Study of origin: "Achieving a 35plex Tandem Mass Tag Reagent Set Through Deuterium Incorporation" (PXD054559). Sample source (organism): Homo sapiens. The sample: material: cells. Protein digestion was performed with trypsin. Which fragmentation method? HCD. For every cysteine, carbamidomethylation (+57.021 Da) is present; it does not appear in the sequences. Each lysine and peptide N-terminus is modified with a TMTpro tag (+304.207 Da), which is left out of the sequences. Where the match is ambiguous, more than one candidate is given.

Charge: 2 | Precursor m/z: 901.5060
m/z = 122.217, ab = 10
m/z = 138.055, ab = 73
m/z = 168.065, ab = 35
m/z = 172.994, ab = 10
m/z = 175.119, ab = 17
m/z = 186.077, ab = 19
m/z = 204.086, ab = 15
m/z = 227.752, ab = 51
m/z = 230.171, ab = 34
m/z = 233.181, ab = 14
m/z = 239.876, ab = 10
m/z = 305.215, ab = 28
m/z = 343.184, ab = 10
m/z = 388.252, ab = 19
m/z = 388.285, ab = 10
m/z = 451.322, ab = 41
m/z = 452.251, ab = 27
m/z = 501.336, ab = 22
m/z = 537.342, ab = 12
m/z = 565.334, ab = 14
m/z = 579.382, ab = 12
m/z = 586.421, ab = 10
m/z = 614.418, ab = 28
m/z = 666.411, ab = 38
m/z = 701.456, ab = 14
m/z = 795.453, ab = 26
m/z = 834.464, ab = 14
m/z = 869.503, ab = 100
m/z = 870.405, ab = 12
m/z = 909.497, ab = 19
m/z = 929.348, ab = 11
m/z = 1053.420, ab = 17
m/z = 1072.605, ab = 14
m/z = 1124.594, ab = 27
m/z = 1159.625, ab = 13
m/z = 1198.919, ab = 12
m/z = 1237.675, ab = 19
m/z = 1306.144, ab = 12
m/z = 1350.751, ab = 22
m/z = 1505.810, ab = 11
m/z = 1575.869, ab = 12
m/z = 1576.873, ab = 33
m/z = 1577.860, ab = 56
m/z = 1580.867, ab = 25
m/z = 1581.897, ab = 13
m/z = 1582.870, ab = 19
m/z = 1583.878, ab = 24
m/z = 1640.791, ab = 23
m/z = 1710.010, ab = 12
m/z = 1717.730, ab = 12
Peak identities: 451.322 -> y1 +K | 579.382 -> y2 +Q | 666.411 -> y3 +S | 795.453 -> y4 +E | 909.497 -> y5 +N | 1124.594 -> y7 +SQ | 1237.675 -> y8 +L | 1350.751 -> y9 +L | 452.251 -> b1 +M(ox) | 565.334 -> b2 +L | 501.336 -> b2-CH4SO | 614.418 -> b3-CH4SO | 701.456 -> b4-CH4SO | 1072.605 -> b7-CH4SO | 1159.625 -> b8-CH4SO | 537.342 -> a2 | 869.503 -> p-CH4SO++ | 305.215 -> intact tag
Leading candidate: M(ox)LLSQNESQK
How sure: 99%
Other candidates: none
Elemental formula: C64[13C]14H134N16[15N]4O25S
Monoisotopic mass: 1800.9901 Da
Error: +4.1 ppm
Protein match: UPF0711 protein C18orf21 (C18orf21, Q32NC0)
Protein positions: 192-201
Taxon: Homo sapiens